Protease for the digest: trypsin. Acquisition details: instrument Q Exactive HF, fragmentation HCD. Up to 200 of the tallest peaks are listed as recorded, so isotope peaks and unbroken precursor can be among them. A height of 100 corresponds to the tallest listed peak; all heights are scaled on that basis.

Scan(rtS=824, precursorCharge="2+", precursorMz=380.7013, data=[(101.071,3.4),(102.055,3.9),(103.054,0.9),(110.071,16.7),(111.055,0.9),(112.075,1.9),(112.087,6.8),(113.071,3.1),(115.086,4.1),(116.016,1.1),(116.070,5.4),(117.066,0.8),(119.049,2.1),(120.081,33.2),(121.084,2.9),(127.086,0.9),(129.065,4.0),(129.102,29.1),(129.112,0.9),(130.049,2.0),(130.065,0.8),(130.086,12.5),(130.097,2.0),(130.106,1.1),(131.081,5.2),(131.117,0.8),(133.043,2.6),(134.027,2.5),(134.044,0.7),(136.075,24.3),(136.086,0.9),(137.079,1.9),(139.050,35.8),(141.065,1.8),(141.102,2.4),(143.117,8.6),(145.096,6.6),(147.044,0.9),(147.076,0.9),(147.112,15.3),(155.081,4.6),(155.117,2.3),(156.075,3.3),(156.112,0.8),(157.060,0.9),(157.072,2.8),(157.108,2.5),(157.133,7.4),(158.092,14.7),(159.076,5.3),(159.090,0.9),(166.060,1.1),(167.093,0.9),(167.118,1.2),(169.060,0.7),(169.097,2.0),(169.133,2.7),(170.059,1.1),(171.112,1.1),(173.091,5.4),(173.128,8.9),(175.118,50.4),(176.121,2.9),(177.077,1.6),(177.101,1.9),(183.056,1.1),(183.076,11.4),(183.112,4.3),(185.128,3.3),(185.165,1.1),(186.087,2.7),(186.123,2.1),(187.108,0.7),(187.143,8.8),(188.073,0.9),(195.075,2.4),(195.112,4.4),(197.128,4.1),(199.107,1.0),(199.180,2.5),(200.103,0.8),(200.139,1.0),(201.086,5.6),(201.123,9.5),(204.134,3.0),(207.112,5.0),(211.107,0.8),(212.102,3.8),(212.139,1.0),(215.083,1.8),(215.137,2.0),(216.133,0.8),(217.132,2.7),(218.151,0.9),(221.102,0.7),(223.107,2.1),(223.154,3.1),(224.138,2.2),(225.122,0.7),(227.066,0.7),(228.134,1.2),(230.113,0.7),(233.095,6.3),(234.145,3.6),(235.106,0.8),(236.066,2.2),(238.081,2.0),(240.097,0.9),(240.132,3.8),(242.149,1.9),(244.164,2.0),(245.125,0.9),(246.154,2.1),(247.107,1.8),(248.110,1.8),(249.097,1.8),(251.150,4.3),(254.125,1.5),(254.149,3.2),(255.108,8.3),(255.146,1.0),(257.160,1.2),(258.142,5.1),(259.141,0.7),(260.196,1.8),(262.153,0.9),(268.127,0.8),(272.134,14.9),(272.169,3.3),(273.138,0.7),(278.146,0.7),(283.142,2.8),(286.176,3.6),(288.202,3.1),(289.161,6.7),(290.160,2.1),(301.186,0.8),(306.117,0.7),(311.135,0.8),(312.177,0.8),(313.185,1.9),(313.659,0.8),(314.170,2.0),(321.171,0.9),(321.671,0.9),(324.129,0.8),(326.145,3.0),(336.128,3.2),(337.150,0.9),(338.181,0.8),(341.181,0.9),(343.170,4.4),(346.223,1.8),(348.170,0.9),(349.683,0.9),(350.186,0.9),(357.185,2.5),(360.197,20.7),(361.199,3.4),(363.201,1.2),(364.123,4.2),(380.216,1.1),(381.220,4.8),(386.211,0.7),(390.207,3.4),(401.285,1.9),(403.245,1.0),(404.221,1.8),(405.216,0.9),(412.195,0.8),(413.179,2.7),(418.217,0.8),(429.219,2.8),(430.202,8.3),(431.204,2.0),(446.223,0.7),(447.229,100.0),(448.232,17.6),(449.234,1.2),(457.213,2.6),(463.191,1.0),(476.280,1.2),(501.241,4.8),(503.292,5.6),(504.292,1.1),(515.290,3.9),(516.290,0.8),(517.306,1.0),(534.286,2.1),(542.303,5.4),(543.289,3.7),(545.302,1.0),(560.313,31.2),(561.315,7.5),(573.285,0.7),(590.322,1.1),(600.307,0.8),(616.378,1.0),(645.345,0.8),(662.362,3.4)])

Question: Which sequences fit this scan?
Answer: (fo)-TALSANR
Reliability: 0.85
Also possible: T(fo)ALSANR (confidence 0.05)

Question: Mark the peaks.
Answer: 102.055: a1; 112.087: Imm-R-NH3; 129.112: Imm-R; 130.049: b1; 131.081: SA-CO internal; 141.065: SA-H2O internal; 157.108: y1-H2O; 157.133: AL-CO internal; 158.092: y1-NH3; 159.076: SA internal; 173.091: a2; 173.128: LS-CO internal; 175.118: y1; 176.121: y1+i; 183.076: b2-H2O; 183.112: LS-H2O internal; 185.128: AL internal; 186.087: AN internal; 201.086: b2; 201.123: LS internal; 272.134: y2-NH3; 273.138: y2-NH3+i; 286.176: a3; 289.161: y2; 314.170: b3; 343.170: y3-NH3; 360.197: y3; 361.199: y3+i; 429.219: y4-H2O; 430.202: y4-NH3; 431.204: y4-NH3+i; 447.229: y4; 448.232: y4+i; 449.234: y4+2i; 542.303: y5-H2O; 543.289: y5-NH3; 560.313: y5; 561.315: y5+i

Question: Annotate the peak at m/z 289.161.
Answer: The identity of the m/z 289.161 peak is y2: the last 2 residues (NR), charge 1+.